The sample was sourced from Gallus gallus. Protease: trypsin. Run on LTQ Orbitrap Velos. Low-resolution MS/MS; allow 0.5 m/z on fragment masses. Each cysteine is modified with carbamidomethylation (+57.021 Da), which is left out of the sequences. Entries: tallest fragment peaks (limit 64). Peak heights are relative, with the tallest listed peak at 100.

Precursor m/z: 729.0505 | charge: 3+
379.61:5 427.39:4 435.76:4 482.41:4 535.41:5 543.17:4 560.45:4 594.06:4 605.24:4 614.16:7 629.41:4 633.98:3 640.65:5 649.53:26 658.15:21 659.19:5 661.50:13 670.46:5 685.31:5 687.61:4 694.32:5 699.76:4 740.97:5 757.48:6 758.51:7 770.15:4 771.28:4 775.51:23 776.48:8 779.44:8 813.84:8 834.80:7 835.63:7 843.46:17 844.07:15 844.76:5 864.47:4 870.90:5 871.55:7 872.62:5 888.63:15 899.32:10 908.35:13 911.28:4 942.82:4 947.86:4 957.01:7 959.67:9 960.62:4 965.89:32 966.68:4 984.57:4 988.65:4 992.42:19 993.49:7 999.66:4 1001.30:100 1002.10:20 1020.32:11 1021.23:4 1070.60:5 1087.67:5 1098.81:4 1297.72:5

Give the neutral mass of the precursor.
Using (m/z − 1.00728) × 3, the mass is 2184.130 Da.

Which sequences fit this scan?
  AIADEEELKVQAINTNVAEK, probability 0.99

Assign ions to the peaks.
482.41 -> b5-H2O; 560.45 -> y5; 594.06 -> y11 2+; 629.41 -> b6; 658.15 -> y12 2+; 661.50 -> y6; 757.48 -> y7-H2O; 775.51 -> y7; 776.48 -> y7 isotope; 813.84 -> b15 2+; 843.46 -> y15 2+ or a8; 888.63 -> y8; 899.32 -> y16-H2O 2+; 908.35 -> y16 2+; 959.67 -> y9; 960.62 -> y9 isotope; 965.89 -> y17 2+; 999.66 -> b9; 1001.30 -> y18 2+; 1020.32 -> b19 2+; 1087.67 -> y10; 1098.81 -> b10; 1297.72 -> b12

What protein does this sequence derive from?
Dynein axonemal heavy chain 17 (DNAH17, A0A8V1ALF6), residues 3089 to 3108.